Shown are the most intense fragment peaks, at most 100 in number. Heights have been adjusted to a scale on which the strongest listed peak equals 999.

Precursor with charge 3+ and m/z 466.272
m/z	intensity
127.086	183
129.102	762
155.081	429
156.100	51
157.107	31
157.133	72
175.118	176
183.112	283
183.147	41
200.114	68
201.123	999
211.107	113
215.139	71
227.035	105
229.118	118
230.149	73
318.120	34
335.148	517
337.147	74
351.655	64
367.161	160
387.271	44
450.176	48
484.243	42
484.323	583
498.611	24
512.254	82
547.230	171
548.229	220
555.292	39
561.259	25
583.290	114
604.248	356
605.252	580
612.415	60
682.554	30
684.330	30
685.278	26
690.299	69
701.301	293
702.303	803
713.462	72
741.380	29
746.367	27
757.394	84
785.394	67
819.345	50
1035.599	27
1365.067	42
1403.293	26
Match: (carb)-RPGSAATTKPIVR (confidence 0.35)
Fragment annotation: 157.107 = y1-H2O; 175.118 = y1; 200.114 = b1; 387.271 = y3; 484.323 = y4; 512.254 = b5; 583.290 = b6; 612.415 = y5; 684.330 = b7; 713.462 = y6; 757.394 = a8; 785.394 = b8

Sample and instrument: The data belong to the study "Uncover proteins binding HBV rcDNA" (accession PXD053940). Species sampled: Homo sapiens. The sample: strain: HepG2-NTCP-K7; material: cell extract; time: 5 min; extract: streptavidin bead pull-down, urea elution. Protease for the digest: trypsin. Setup: Orbitrap Exploris 480, HCD.